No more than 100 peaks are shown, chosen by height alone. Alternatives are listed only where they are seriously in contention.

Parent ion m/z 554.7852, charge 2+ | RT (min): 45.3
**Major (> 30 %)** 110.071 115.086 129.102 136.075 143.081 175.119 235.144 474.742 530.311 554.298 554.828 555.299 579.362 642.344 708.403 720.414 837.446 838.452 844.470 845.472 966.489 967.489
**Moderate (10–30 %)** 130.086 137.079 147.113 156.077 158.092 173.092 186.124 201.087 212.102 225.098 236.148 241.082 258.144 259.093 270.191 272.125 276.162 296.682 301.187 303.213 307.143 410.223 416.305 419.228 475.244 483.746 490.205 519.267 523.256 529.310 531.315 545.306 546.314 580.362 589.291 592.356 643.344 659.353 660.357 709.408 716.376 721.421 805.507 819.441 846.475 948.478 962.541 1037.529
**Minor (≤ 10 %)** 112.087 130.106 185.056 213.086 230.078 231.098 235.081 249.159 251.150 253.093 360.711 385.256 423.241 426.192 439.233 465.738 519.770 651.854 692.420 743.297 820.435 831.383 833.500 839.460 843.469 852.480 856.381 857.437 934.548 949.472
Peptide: AAQ(deam)EEYIKR, 99%
Formula: C48H77N13O17
Theoretical neutral mass: 1107.5560 Da
Measured neutral mass: 1107.556 Da
Fragment matches: y6 (837.446), y1 (175.119), a2 (115.086), imm Y (136.075), y7 (966.489), b2 (143.081), y5 (708.403), y4 (579.362), y7-H2O++ (474.742), y7 M+1 (967.489), y6 M+1 (838.452), y2 (303.213), y8++ (519.267), y7-H2O (948.478), y5 M+1 (709.408), y7-H2O++ M+1 (475.244), internal AQ(deam) (201.087), internal Q(deam)E (259.093), imm Y M+1 (137.079), b3 (272.125), internal AQ(deam)-CO (173.092), internal Q(deam)E-H2O (241.082), y7++ (483.746), y6-H2O++ (410.223), y4 M+1 (580.362), y1-NH3 (158.092), y8 (1037.529), y6-H2O (819.441), y6++ (419.228), internal Q(deam)E-CO (231.098), y8++ M+1 (519.770), imm R-NH3 (112.087), y6 M+2 (839.460)

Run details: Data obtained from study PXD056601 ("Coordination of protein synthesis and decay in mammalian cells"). The sample material stems from Mus musculus. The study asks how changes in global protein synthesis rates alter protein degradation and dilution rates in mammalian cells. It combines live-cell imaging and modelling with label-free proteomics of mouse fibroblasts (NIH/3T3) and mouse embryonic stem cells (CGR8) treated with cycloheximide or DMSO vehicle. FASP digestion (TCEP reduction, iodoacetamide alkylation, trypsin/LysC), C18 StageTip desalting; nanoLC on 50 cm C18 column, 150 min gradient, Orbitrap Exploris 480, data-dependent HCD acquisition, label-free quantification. Digestion: trypsin. Recorded with HCD fragmentation (instrument: Orbitrap Exploris 480).